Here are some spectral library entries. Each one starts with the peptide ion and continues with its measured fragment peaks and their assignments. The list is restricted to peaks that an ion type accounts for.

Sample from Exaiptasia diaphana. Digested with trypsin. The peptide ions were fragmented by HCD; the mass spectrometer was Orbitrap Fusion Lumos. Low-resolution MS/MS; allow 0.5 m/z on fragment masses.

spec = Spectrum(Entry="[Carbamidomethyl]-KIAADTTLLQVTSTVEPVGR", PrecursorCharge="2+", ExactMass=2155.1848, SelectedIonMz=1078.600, moz=[175.13, 186.18, 232.18, 271.26, 281.22, 282.20, 299.22, 342.28, 370.33, 411.35, 413.32, 428.32, 429.32, 441.33, 528.36, 556.40, 557.34, 558.31, 629.35, 656.46, 657.38, 730.52, 740.40, 757.47, 758.50, 826.57, 843.60, 844.52, 845.50, 853.49, 871.56, 872.53, 945.54, 946.54, 956.63, 966.64, 984.62, 985.69, 1044.61, 1045.62, 1069.93, 1112.70, 1113.72, 1154.65, 1155.69, 1156.62, 1172.72, 1173.69, 1211.77, 1285.75, 1286.78, 1398.86, 1499.92, 1601.01, 1601.92, 1858.05, 1858.95], I=[0.12, 1.00, 0.10, 0.26, 0.09, 0.12, 0.15, 0.13, 0.08, 0.12, 0.11, 0.66, 0.15, 0.09, 0.09, 0.21, 0.27, 0.10, 0.06, 0.13, 0.09, 0.09, 0.08, 0.16, 0.14, 0.08, 0.11, 0.27, 0.13, 0.09, 0.15, 0.08, 0.56, 0.28, 0.07, 0.08, 0.14, 0.09, 0.48, 0.29, 0.20, 0.12, 0.09, 0.09, 0.15, 0.07, 0.71, 0.39, 0.08, 0.61, 0.39, 0.26, 0.16, 0.14, 0.10, 0.11, 0.10], ion=["y1", "b1", "y2", "a2", "b2-18", "b2-17", "b2", "a3", "b3", "y4-17", "a4", "y4", "y4 M+1", "b4", "a5", "b5", "y5", "y5 M+1", "a6", "y6", "b6", "a7", "b7-18 or y7-17", "y7", "b7", "y8-18", "a8", "y8", "y8 M+1", "b8-18", "b8", "b8 M+1", "y9", "y9 M+1", "a9", "b9-18", "b9", "b9 M+1", "y10", "y10 M+1", "precursor-18^2", "b10", "b10 M+1", "y11-18", "y11-17", "y11-17 M+1", "y11", "y11 M+1", "b11", "y12", "y12 M+1", "y13", "y14", "y15", "y15 M+1", "y18", "y18 M+1"])
Confidence: probable, 90%

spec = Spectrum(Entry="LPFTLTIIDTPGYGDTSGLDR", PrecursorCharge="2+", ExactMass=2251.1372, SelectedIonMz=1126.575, moz=[120.12, 175.12, 183.16, 211.14, 358.20, 431.32, 441.28, 459.32, 460.28, 544.38, 554.40, 572.36, 645.34, 648.41, 649.39, 655.43, 656.38, 673.49, 674.37, 758.43, 768.48, 769.37, 786.49, 820.42, 1014.62, 1040.51, 1117.83, 1137.54, 1138.60, 1194.64, 1238.56, 1239.55, 1353.60, 1354.65, 1466.78, 1467.76, 1579.80], I=[0.20, 0.31, 0.17, 0.18, 0.18, 0.17, 0.46, 0.41, 0.20, 0.20, 0.16, 0.12, 0.10, 0.46, 0.16, 0.54, 0.28, 0.24, 0.09, 0.11, 0.21, 0.12, 0.14, 0.13, 0.08, 0.18, 0.09, 1.00, 0.55, 0.17, 0.81, 0.51, 0.45, 0.31, 0.37, 0.33, 0.12], ion=["imm(F)", "y1", "a2", "b2", "b3", "a4", "b4-18", "b4", "y4", "a5", "b5-18", "b5", "a6", "y6", "y6 M+1", "b6-18", "b6-18 M+1", "b6", "b6 M+1", "a7", "b7-18", "b7-18 M+1", "b7", "y8", "b9", "y10", "precursor-18^2", "y11", "y11 M+1", "b11-18", "y12", "y12 M+1", "y13", "y13 M+1", "y14", "y14 M+1", "y15"])
Confidence: confident, 99%

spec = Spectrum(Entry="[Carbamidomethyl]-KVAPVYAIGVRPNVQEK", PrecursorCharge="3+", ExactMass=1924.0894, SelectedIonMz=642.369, moz=[129.13, 136.15, 143.15, 147.13, 186.21, 276.17, 328.23, 356.34, 687.66, 785.71, 821.31, 870.70, 969.55, 1026.57, 1027.64, 1139.63, 1140.70, 1210.83, 1373.83, 1374.85], I=[0.73, 0.24, 0.15, 0.24, 0.73, 0.16, 0.11, 0.11, 0.23, 1.00, 0.85, 0.45, 0.13, 0.34, 0.25, 0.21, 0.13, 0.18, 0.14, 0.12], ion=["y1-18", "imm(Y)", "b2^2", "y1", "b1", "y2", "a3", "b3", "y12^2", "y14^2", "y15^2", "y16^2 or y7", "y8", "y9", "y9 M+1", "y10", "y10 M+1", "y11", "y12", "y12 M+1"])
Confidence: probable, 90%

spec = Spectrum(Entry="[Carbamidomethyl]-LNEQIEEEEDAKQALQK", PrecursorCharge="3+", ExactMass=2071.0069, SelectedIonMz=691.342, moz=[129.16, 143.15, 147.10, 230.16, 257.24, 258.19, 275.21, 285.18, 371.28, 388.25, 414.23, 441.36, 459.30, 525.27, 569.37, 580.29, 587.40, 644.98, 655.45, 709.64, 715.59, 766.21, 786.54, 787.49, 830.09, 885.51, 894.52, 899.70, 901.57, 902.55, 951.73, 1030.66, 1031.63, 1159.63, 1160.60, 1288.70, 1289.75, 1417.76], I=[0.26, 1.00, 0.17, 0.08, 0.09, 0.17, 0.09, 0.13, 0.05, 0.08, 0.12, 0.05, 0.10, 0.08, 0.09, 0.06, 0.10, 0.10, 0.06, 0.20, 0.08, 0.19, 0.13, 0.05, 0.12, 0.12, 0.11, 0.06, 0.11, 0.05, 0.13, 0.12, 0.06, 0.09, 0.07, 0.07, 0.05, 0.08], ion=["y1-18", "a1", "y1", "y4^2", "a2 or y2-18", "y2-17", "y2", "b2", "y3-17", "y3", "b3", "y4-18", "y4", "b4-17", "y5-18", "y10^2", "y5", "y11^2", "b5", "y12^2", "y6", "y13^2", "y7", "y7 M+1", "y14^2", "a7 or y15-18^2", "y15^2", "b15^2", "y8", "y8 M+1", "y16^2", "y9", "y9 M+1", "y10", "y10 M+1", "y11", "y11 M+1", "y12"])
Confidence: probable, 85%